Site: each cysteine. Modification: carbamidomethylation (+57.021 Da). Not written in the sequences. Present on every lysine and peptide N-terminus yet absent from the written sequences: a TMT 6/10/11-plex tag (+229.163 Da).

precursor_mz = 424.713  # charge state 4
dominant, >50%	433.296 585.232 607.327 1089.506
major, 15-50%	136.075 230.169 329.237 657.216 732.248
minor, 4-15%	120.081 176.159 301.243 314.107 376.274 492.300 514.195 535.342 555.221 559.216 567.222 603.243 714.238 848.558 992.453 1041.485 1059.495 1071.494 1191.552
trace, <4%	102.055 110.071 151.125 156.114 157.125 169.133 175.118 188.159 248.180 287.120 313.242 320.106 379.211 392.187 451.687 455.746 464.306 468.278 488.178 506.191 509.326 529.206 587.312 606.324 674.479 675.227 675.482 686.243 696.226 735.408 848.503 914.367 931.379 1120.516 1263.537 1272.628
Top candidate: VYDPVYGSDGK + a calcium ion in place of two protons (+37.947 Da) (site open) (high)
Neutral mass: 1694.823 Da
Matched peaks: {"Y immonium": 136.075, "whole tag": 230.169, "a1": 301.243, "b1": 329.237, "y1": 376.274, "y2": 433.296, "a2": 464.306, "b2": 492.300, "b3": 607.327, "internal PVYGSD(ca)": 657.216, "y7": 992.453, "y8-H2O": 1071.494, "y8": 1089.506, "b9": 1263.537}

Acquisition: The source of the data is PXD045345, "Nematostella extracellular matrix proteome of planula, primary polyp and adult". Sample: Nematostella vectensis. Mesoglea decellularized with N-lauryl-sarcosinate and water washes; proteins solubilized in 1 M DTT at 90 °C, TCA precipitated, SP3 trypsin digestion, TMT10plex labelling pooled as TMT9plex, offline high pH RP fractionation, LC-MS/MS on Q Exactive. Recorded for this sample: material: decellularized mesoglea (extracellular matrix). For digestion, trypsin was used. Data were collected on Q Exactive.